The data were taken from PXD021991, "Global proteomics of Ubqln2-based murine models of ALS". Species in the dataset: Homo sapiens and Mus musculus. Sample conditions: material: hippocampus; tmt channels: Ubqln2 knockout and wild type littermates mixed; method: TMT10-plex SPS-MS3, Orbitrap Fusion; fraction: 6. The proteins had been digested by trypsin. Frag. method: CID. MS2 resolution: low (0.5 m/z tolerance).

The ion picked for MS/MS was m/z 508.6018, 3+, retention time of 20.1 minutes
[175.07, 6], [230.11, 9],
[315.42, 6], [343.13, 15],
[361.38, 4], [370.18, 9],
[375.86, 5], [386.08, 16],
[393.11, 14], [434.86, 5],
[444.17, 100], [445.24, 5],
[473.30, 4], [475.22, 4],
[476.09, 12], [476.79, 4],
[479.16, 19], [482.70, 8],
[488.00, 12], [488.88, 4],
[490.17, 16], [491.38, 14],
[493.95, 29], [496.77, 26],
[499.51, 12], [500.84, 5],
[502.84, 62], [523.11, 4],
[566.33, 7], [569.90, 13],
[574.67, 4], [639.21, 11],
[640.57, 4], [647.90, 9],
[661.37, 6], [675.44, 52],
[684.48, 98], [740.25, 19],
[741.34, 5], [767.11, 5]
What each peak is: 175.07 [y1]; 370.18 [y6-H2O++]; 386.08 [y3]; 393.11 [b1]; 434.86 [b5++]; 479.16 [a2]; 482.70 [b6-H2O++]; 490.17 [b2-NH3]; 502.84 [parent-H2O+++]; 566.33 [y9++]; 569.90 [b7++]; 639.21 [y5-NH3]; 675.44 [b9++]; 740.25 [y6-NH3]; 741.34 [y6-NH3 isotope]; 767.11 [b4]
Proposed peptide: (tmt)-YNPYTNRPNR
Estimated confidence: high
Modified residues: a TMT 6/10/11-plex tag on the N-terminus; Precursor error: -0.5 ppm; Intensity explained: 40%; Taxon: Mus musculus; Measured neutral mass: 1522.784 Da; Residues whose order the peaks leave open: N2-Y4, N6-R7, P8-N9